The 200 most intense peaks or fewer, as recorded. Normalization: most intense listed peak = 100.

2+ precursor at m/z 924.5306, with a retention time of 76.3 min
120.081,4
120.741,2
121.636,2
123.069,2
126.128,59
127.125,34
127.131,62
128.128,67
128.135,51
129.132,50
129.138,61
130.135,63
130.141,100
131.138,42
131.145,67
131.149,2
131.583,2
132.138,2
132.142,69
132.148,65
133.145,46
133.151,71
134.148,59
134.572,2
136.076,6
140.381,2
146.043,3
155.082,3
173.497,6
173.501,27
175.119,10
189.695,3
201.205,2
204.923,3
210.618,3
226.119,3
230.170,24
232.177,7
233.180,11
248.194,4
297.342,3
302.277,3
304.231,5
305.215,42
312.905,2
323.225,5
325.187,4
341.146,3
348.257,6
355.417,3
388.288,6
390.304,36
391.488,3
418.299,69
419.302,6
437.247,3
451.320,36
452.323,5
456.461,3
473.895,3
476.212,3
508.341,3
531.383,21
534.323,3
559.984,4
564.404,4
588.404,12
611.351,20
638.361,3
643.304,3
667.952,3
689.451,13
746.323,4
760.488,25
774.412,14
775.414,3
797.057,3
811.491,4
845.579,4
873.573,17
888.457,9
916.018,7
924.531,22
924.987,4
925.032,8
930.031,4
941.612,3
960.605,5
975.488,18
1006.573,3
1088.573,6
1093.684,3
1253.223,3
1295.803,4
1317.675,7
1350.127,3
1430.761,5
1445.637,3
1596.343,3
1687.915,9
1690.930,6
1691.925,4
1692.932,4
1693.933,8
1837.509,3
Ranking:
* (tmtpro)-ILGTAISNYC(cam)K(tmtpro), probability 0.99
Modifications: a TMTpro tag on the N-terminus, carbamidomethylation on C10 and a TMTpro tag on K11
Calculated mass: 1847.0472 Da
Stretches of unproven order: none
Ions assigned:
451.320: y1
611.351: y2
774.412: y3
888.457: y4
975.488: y5
1088.573: y6
1317.675: y9
1430.761: y10
418.299: b1
531.383: b2
588.404: b3
689.451: b4
760.488: b5
873.573: b6
960.605: b7
390.304: a1
845.579: a6
916.018: prec-NH3(2+)
924.531: prec(2+)
136.076: imm(Y)
305.215: cleaved tag
126.128: reporter ion
127.125: reporter ion
127.131: reporter ion
128.128: reporter ion
128.135: reporter ion
129.132: reporter ion
129.138: reporter ion
130.135: reporter ion
130.141: reporter ion
131.138: reporter ion
131.145: reporter ion
131.149: reporter ion
132.138: reporter ion
132.142: reporter ion
132.148: reporter ion
133.145: reporter ion
133.151: reporter ion
134.148: reporter ion
419.302: b1+i
452.323: y1+i
775.414: y3+i
925.032: prec(2+)+i

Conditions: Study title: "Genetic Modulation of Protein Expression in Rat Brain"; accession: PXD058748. Organism(s): Rattus norvegicus. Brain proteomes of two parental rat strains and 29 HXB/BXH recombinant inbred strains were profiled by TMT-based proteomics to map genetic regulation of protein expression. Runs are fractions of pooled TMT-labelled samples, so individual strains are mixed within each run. The sample: material: whole brain. The digesting enzyme was trypsin. Fragmentation by HCD; spectra measured on Orbitrap Fusion.